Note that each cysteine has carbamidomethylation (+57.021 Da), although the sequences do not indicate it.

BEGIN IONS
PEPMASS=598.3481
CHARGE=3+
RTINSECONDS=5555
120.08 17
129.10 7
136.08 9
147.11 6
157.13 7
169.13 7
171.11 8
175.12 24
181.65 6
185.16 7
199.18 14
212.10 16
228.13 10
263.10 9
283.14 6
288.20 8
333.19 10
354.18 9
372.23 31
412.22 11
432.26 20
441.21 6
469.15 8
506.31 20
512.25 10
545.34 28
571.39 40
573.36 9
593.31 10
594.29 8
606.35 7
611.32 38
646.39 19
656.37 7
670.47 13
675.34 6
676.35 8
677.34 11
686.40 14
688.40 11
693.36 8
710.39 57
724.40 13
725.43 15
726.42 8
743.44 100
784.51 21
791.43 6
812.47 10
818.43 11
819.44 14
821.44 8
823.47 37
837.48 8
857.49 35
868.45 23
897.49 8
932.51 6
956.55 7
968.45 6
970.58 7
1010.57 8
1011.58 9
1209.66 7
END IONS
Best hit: VPANASAVILNPTLVASR - 99%
Modified residues: none; Matched intensity: 54%; Bonds covered: 10 of 17; Protein match: Mce-family protein Mce1D (mce1D, O07416); Location: 97-114; Species: Mycobacterium tuberculosis; Order not shown by the fragments: V1-A7, A16-S17
Fragment annotation: 169.13 a2 | 171.11 internal AV | 175.12 y1 | 212.10 internal NP | 228.13 internal LN | 283.14 internal PAN | 333.19 y3 | 354.18 internal PANA | 372.23 y7++ | 432.26 y4 | 441.21 internal PANAS | 512.25 internal PANASA | 545.34 y5 | 593.31 b7-H2O | 594.29 b7-NH3 | 611.32 b7 | 646.39 y6 | 693.36 b8-NH3 | 710.39 b8 | 726.42 y7-NH3 | 743.44 y7 | 823.47 b9 | 857.49 y8 | 970.58 y9

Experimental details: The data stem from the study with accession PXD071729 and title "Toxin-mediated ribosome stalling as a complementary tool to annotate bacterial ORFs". The biological source of the sample is Mycobacterium tuberculosis H37Rv. Peptides were produced with trypsin as the protease. MS instrument: Orbitrap Eclipse.